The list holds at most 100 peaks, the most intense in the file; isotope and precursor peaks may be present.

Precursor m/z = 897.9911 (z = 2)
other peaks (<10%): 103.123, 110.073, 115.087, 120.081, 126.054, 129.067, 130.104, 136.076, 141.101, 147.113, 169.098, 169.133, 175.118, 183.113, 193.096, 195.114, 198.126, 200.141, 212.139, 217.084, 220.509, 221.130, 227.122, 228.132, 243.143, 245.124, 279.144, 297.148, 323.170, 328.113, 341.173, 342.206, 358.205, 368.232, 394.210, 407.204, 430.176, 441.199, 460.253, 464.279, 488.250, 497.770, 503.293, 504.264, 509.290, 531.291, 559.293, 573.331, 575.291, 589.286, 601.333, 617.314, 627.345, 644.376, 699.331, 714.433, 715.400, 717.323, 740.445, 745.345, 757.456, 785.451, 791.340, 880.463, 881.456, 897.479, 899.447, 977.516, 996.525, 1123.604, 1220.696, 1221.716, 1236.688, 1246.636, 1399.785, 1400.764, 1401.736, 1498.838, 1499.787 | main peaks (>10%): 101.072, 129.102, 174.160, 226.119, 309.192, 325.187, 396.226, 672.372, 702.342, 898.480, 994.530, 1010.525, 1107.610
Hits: {"APQVYILP(ox)PPAEQLSR": "25%", "APQVYILPP(ox)PAEQLSR": "10%", "APQVYILPPP(ox)AEQLSR": "10%"}
What each peak is for the leading candidate:
101.072 immonium Q
136.076 immonium Y
141.101 a2
169.098 b2
175.118 y1
245.124 y2-NH3
279.144 b3-H2O
325.187 int. PQV
358.205 y3-NH3
368.232 a4
396.226 b4
488.250 int. PQVY
503.293 y4
531.291 a5
559.293 b5
601.333 int. PQVYI
644.376 a6
672.372 b6
757.456 a7
785.451 b7
880.463 y8-NH3
1010.525 y9
1123.604 y10
1236.688 y11
1399.785 y12
1498.838 y13

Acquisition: Species of origin: Rattus norvegicus. Recorded for this sample: material: primary hippocampal neurons, immunoprecipitate; time: 10 days in vitro. The digesting enzyme was trypsin. The data come from Q Exactive HF-X. Fragment m/z values are singly charged equivalents where a charge could be assigned, and as recorded otherwise.